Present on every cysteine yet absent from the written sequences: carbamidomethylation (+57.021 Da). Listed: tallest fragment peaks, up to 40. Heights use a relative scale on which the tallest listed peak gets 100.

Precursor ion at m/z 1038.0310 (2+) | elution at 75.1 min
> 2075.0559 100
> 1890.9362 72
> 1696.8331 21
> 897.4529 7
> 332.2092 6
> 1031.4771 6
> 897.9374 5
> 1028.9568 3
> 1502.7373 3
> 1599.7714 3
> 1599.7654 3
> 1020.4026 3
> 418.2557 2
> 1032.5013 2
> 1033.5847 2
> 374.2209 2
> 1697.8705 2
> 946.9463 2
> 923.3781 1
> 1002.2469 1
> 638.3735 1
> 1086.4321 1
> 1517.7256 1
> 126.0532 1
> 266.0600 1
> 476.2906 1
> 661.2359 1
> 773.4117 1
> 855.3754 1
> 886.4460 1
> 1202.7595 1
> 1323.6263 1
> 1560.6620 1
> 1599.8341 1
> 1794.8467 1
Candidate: LAPPPPPFGGLPGTESADQAR
Estimated probability: 0.90
Chemical formula: C93H143N25O29 | Mass error: -0.4 ppm | Explained intensity: 82% | Cleavages seen: 7 of 20 | Precursor neutral mass: 2074.047 Da
Peaks accounted for:
> 2075.0559 100 p
> 1890.9362 72 y19
> 1696.8331 21 y17
> 897.4529 7 y18^2
> 332.2092 6 n/a
> 1031.4771 6 y10
> 897.9374 5 n/a
> 1028.9568 3 n/a
> 1502.7373 3 y15
> 1599.7714 3 y16
> 1599.7654 3 n/a
> 1020.4026 3 n/a
> 418.2557 2 n/a
> 1032.5013 2 n/a
> 1033.5847 2 n/a
> 374.2209 2 y3
> 1697.8705 2 n/a
> 946.9463 2 n/a
> 923.3781 1 n/a
> 1002.2469 1 n/a
> 638.3735 1 n/a
> 1086.4321 1 n/a
> 1517.7256 1 n/a
> 126.0532 1 n/a
> 266.0600 1 n/a
> 476.2906 1 b5
> 661.2359 1 n/a
> 773.4117 1 n/a
> 855.3754 1 n/a
> 886.4460 1 n/a
> 1202.7595 1 n/a
> 1323.6263 1 n/a
> 1560.6620 1 n/a
> 1599.8341 1 n/a
> 1794.8467 1 n/a

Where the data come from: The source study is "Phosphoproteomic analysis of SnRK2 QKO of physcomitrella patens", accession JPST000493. Enzyme: trypsin. The peptides were measured on TripleTOF 5600.